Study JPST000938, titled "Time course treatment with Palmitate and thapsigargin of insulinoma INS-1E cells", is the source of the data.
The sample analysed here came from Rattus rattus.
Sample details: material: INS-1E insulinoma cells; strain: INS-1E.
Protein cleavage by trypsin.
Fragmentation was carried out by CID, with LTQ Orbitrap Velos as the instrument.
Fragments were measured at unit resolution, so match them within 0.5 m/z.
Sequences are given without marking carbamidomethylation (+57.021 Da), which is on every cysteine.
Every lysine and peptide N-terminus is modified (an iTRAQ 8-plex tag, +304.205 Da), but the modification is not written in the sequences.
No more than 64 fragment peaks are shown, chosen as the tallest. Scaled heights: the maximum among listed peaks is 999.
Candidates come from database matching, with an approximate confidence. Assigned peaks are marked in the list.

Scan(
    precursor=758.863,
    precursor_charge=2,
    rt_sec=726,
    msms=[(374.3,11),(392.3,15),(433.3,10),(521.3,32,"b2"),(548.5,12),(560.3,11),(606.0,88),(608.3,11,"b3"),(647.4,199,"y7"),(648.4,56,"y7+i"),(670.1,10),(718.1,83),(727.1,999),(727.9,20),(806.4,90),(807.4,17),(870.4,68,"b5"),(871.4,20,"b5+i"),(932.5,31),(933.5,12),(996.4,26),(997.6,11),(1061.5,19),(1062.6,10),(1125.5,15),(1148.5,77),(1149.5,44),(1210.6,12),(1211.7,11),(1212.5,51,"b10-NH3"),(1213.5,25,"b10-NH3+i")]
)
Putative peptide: SESM(ox)DSGAGSIR
Estimated confidence: very likely, 85%
Close rivals: nothing close
Formula: C52[13C]7H101N18[15N]O25S
Explained intensity: 22%
Cleavages seen: 3 of 11
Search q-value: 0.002
Termini: one end was not made by the enzyme
Order not fixed by the main ion series: S1-E2, M4-D5, S6-R12